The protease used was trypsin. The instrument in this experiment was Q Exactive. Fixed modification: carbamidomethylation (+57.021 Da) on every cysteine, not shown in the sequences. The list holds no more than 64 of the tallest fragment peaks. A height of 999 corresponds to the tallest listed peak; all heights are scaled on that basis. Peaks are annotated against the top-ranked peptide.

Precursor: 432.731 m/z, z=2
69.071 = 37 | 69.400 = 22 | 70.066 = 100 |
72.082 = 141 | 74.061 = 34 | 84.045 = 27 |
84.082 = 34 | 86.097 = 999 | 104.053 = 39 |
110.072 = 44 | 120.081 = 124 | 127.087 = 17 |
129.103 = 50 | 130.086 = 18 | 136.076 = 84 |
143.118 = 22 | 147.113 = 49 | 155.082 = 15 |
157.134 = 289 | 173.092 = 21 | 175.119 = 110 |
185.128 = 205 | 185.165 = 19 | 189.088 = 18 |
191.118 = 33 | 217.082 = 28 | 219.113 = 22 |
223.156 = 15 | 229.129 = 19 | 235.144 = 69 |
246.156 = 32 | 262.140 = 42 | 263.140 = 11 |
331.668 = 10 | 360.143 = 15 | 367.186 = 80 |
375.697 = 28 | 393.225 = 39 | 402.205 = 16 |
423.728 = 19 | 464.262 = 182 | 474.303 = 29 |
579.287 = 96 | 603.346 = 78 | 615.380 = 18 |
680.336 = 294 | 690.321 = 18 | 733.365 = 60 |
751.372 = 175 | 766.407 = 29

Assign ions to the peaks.
* 175.119 = y1
* 246.156 = y2
* 393.225 = y3
* 464.262 = y4
* 579.287 = y5
* 680.336 = y6
* 751.372 = y7
* 185.128 = b2
* 229.129 = y2-NH3
* 331.668 = y6-H2O^2+
* 733.365 = y7-H2O
* 367.186 = y7-H2O^2+
* 157.134 = a2
* 423.728 = precursor-H2O^2+
* 155.082 = AT-H2O internal
* 173.092 = AT internal
* 189.088 = TD-CO internal
* 191.118 = AF-CO internal
* 217.082 = TD internal
* 219.113 = AF internal
* 74.061 = immonium T
* 86.097 = immonium L/I
* 120.081 = immonium F

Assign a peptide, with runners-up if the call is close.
{"IATDAFAR": "firm"}

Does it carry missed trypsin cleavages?
None were missed.

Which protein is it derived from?
Methionine--tRNA ligase (metS, A0A9W6GUK1, Methylocystis echinoides), residues 22 to 29; the same sequence is also encoded elsewhere (other genes: 1).

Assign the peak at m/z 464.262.
The ion observed at m/z 464.262 is y4. It represents the last 4 residues (AFAR), charge 1+.